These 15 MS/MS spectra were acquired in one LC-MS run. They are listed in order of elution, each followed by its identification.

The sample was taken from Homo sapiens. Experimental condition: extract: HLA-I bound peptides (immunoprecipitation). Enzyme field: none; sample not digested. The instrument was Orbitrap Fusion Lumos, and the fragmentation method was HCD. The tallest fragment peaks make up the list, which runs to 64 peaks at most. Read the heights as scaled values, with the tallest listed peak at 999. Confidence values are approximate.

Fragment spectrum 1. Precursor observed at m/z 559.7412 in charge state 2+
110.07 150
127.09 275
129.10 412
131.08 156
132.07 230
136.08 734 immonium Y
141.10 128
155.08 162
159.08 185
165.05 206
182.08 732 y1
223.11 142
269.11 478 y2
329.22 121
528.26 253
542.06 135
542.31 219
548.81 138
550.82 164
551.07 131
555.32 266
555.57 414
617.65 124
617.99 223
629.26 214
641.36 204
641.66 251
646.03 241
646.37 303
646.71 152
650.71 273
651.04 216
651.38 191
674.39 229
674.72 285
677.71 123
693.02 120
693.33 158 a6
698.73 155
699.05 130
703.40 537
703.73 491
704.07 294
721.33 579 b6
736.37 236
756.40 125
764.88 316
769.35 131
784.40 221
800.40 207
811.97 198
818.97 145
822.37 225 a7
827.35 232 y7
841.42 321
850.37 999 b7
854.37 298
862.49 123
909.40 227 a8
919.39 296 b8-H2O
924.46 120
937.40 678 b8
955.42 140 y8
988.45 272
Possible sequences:
1. YQRSGEESY 99%
Calculated mass: 1117.4676 Da
Bond coverage: 5 of 8
Observed mass: 1117.468 Da

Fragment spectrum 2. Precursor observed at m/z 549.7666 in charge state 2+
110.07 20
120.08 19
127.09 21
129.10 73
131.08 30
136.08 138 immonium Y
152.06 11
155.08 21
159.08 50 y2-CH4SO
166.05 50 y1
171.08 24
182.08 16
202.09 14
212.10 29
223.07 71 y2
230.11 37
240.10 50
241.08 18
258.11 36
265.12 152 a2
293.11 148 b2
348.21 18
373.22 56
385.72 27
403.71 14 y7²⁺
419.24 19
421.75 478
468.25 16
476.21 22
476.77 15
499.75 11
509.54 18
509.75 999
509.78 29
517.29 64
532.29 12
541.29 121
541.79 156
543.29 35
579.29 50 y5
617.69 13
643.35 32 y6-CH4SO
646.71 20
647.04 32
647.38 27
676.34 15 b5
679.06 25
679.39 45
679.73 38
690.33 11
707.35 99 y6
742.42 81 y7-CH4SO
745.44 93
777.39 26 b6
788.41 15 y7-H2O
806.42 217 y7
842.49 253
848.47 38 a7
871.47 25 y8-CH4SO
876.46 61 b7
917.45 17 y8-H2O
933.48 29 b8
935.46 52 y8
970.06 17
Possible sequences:
1. YEVQRTVGM[+15.9949] 99%
Calculated mass: 1097.5175 Da
Bond coverage: 8 of 8
Observed mass: 1097.519 Da

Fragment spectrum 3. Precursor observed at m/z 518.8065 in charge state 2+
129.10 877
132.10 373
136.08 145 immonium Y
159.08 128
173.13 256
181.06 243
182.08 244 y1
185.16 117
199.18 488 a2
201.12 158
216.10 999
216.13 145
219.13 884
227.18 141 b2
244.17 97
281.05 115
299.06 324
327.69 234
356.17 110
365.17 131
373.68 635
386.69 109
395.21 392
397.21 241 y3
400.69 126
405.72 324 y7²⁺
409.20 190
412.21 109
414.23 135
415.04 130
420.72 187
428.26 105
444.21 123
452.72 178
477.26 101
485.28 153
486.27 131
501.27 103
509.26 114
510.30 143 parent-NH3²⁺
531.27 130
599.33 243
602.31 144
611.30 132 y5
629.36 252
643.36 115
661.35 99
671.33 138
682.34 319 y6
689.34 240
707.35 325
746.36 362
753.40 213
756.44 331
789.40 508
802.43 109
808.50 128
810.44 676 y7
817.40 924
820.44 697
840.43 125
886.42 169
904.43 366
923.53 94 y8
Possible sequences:
1. IIKAVDSKY 99%
Calculated mass: 1035.5964 Da
Bond coverage: 6 of 8
Observed mass: 1035.598 Da
Probably co-isolated: SQIRNM[+15.9949]ASL, 2+, precursor 518.27. Ions: y1 132.10, b2 216.10, y2 219.13, b4 485.28, b5 599.33, y6 707.35, b6 746.36, b7 817.40, y7 820.44, b8 904.43

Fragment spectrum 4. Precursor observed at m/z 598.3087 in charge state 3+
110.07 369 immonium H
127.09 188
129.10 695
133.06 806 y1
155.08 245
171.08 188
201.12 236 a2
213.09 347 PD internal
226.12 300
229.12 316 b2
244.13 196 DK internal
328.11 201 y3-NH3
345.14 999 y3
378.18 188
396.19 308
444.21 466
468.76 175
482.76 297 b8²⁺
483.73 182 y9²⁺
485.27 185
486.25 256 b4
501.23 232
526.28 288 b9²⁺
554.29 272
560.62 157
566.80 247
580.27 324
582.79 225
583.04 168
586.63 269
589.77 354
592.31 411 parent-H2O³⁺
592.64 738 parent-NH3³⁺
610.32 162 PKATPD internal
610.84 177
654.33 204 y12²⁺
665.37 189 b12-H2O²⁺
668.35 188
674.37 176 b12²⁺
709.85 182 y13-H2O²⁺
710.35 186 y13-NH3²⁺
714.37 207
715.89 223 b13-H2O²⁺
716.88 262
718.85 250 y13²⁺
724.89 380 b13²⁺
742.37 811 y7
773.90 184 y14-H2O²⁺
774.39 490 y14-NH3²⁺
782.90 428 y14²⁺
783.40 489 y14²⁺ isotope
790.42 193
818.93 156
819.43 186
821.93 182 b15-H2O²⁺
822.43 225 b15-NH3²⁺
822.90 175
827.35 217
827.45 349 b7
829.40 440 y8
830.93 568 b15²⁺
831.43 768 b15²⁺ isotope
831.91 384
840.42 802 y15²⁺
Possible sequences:
1. IDKELIDHSPKATPDN 99%
Calculated mass: 1791.9003 Da
Bond coverage: 10 of 15
Observed mass: 1791.904 Da

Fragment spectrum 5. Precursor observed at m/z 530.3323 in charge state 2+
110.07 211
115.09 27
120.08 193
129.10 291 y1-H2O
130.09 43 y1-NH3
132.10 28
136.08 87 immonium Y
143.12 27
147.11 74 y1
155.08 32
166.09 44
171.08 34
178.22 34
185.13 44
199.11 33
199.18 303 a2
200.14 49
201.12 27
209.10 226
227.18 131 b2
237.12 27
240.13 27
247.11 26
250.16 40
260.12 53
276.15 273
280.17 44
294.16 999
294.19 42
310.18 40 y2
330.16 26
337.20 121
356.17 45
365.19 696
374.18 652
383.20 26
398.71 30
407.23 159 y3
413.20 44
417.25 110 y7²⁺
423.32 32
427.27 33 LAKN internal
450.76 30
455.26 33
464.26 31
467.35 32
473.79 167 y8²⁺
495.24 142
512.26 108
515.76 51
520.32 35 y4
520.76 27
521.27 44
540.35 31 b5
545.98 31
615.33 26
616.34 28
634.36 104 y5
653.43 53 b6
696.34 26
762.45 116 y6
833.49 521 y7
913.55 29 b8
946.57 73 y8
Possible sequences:
1. LLAKNLPYK 99%
Calculated mass: 1058.6488 Da
Bond coverage: 8 of 8
Observed mass: 1058.650 Da

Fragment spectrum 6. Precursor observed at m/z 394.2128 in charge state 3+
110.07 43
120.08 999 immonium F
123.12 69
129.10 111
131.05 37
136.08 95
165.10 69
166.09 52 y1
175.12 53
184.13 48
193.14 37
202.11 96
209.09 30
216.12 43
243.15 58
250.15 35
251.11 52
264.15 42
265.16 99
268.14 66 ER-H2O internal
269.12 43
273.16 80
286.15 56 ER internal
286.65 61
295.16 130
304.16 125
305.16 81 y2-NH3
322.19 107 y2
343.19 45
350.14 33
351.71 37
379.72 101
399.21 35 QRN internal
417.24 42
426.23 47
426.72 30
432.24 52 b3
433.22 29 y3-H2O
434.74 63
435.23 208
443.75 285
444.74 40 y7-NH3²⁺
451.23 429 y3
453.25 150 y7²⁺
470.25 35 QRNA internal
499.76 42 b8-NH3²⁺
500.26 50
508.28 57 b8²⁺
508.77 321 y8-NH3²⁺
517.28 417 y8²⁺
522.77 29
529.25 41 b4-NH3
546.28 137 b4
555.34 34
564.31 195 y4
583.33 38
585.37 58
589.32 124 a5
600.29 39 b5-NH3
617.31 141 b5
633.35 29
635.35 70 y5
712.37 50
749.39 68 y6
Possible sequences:
1. FQRNAIERF 99%
Calculated mass: 1179.6149 Da
Bond coverage: 8 of 8
Observed mass: 1179.617 Da

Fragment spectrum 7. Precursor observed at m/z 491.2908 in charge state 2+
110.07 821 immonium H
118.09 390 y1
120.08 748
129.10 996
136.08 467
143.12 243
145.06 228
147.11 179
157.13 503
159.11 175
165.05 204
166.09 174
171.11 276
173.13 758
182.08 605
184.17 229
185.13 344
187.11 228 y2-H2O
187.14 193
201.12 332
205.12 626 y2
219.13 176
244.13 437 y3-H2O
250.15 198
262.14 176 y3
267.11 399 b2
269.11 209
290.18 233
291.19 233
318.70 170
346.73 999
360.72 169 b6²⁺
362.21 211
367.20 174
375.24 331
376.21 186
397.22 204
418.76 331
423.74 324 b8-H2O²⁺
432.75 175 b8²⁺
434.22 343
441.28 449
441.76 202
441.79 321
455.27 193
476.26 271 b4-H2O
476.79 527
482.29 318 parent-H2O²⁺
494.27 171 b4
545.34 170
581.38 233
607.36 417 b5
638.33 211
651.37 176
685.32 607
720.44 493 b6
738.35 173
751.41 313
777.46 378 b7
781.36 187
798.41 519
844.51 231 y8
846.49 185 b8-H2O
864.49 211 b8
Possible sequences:
1. HEKVLLGSV 99%
Calculated mass: 980.5655 Da
Bond coverage: 7 of 8
Observed mass: 980.567 Da

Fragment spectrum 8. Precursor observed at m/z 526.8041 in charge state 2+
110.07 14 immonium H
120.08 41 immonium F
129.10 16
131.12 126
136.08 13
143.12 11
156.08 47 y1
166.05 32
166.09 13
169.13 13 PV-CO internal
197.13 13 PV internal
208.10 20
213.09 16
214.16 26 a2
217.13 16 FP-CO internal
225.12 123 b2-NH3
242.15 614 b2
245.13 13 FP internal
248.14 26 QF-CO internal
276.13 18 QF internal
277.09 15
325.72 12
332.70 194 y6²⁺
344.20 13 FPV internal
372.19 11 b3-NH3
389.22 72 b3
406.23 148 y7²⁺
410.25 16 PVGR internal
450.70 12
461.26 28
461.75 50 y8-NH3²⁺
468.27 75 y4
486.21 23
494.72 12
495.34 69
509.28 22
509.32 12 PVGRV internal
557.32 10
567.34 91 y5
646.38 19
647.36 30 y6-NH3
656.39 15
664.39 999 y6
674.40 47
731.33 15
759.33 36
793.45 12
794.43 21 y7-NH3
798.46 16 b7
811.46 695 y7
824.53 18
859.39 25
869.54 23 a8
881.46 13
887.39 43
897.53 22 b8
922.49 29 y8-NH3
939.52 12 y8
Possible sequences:
1. LQFPVGRVH 99%
Calculated mass: 1051.5927 Da
Bond coverage: 7 of 8
Observed mass: 1051.594 Da

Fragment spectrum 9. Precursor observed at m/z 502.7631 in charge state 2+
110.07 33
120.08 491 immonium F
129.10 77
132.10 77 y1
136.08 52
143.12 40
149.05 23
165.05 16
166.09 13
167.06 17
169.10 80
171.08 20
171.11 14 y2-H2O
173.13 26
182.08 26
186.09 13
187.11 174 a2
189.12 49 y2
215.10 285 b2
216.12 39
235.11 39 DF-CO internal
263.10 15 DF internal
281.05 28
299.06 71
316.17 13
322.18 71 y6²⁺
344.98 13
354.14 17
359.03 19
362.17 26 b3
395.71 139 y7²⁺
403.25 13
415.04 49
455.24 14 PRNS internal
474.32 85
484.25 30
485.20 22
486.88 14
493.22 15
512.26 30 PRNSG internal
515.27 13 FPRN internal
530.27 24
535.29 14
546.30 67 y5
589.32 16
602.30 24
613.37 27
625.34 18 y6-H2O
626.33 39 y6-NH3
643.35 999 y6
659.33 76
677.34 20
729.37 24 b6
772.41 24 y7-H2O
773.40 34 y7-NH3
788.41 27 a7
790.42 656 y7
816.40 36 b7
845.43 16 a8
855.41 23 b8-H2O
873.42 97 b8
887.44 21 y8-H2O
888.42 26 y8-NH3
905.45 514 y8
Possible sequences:
1. VDFPRNSGL 99%
Calculated mass: 1003.5087 Da
Bond coverage: 7 of 8
Observed mass: 1003.512 Da

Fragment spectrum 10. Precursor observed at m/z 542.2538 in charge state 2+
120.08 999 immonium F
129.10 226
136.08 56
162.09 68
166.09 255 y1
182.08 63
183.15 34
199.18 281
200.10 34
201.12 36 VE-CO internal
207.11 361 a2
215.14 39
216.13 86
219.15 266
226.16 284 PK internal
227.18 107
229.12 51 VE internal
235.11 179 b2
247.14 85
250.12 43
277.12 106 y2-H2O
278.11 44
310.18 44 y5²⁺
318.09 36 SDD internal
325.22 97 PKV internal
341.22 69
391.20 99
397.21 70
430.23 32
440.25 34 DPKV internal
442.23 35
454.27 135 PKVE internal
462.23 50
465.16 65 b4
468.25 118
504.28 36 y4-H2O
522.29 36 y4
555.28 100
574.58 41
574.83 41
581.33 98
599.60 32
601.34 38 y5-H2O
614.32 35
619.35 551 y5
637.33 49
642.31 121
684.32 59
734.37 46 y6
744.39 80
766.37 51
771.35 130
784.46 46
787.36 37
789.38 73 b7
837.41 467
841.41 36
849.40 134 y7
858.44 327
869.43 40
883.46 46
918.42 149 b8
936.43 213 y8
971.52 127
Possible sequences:
1. FSDDPKVEF 99%
Calculated mass: 1082.4920 Da
Bond coverage: 7 of 8
Observed mass: 1082.493 Da
Probably co-isolated: ILNYIASKY, 2+, precursor 542.81. Ions: y1 182.08, b2 227.18, b3 341.22, y3 397.21, y4 468.25, y5 581.33, y6 744.39, y7 858.44, y8 971.52

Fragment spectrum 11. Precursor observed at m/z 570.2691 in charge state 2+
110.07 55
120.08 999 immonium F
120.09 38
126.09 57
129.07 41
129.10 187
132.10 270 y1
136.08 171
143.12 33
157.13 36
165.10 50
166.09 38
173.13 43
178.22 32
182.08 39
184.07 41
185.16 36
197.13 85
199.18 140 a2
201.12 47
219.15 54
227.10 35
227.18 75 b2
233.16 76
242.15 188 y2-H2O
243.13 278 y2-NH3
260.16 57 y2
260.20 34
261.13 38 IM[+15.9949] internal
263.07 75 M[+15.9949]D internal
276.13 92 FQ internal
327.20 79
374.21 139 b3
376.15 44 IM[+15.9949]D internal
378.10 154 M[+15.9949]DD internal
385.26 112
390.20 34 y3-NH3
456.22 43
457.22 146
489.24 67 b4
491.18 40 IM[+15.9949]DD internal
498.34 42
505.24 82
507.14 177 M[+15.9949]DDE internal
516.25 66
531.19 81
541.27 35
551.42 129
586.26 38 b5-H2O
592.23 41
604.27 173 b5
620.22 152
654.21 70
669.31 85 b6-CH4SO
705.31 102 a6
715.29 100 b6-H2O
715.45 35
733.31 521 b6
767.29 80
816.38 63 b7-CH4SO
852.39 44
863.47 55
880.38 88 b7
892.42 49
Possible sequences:
1. IIM[+15.9949]DDEFQL 99%
Calculated mass: 1138.5216 Da
Bond coverage: 7 of 8
Observed mass: 1138.524 Da

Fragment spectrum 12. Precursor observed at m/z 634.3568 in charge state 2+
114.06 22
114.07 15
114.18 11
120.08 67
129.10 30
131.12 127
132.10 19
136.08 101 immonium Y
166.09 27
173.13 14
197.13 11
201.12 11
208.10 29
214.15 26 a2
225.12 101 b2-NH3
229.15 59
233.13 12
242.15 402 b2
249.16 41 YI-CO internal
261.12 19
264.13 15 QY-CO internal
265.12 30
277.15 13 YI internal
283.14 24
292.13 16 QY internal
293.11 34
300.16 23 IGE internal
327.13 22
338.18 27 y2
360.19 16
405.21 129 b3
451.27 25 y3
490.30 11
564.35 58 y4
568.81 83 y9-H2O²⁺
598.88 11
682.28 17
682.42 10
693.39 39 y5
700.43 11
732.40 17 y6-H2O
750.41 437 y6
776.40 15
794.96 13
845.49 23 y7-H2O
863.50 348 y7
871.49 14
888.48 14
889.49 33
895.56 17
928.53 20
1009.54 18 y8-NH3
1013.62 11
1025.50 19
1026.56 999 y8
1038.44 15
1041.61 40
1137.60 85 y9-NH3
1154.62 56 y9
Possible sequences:
1. IQYIGELLRY 99%
Calculated mass: 1266.6972 Da
Bond coverage: 8 of 9
Observed mass: 1266.699 Da

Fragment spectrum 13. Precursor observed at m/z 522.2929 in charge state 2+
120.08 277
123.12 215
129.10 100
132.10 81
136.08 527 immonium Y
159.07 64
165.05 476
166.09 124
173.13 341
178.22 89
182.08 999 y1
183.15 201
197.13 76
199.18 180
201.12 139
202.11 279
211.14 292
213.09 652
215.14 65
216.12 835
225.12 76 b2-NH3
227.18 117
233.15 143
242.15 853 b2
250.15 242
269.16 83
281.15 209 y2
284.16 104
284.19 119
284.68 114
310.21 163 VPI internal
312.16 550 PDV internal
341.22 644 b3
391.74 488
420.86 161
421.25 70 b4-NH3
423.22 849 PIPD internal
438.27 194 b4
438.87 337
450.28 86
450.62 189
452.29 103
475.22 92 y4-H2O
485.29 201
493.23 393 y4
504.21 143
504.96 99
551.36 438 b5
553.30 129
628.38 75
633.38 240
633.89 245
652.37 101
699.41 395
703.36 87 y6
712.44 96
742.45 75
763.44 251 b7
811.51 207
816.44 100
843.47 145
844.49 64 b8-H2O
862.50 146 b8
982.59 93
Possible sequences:
1. IQVPIPDVY 99%
Calculated mass: 1042.5699 Da
Bond coverage: 6 of 8
Observed mass: 1042.571 Da

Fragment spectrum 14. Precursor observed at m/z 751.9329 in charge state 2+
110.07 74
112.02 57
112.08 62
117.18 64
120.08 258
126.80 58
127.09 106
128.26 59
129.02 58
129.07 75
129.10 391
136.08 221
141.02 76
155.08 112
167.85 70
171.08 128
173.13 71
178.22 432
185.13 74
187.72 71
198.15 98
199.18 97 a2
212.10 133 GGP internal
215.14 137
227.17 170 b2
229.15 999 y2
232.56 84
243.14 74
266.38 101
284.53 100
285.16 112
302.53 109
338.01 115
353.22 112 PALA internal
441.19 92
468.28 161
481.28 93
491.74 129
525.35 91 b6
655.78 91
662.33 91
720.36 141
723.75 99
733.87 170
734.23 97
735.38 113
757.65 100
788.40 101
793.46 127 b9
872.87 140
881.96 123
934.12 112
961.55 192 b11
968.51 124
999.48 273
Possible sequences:
1. ILIAGGPGNPALAEPL 90%
Calculated mass: 1501.8504 Da
Bond coverage: 5 of 15
Observed mass: 1501.851 Da

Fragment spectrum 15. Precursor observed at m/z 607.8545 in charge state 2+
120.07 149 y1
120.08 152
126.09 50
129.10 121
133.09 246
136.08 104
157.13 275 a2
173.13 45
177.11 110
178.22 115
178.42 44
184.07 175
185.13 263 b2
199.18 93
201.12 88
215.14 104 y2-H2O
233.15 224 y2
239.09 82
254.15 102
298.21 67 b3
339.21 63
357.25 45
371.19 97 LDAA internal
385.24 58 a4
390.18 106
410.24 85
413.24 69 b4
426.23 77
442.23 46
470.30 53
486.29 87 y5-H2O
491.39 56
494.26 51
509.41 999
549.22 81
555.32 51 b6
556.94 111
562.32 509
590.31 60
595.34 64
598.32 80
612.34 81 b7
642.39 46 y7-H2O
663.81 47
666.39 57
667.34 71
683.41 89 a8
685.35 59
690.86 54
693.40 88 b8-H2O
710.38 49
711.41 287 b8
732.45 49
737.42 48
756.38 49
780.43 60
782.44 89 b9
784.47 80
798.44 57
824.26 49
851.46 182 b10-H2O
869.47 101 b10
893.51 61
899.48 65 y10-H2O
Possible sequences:
1. ALLDAAGVASLLT 99%
Calculated mass: 1213.6918 Da
Bond coverage: 10 of 12
Observed mass: 1213.694 Da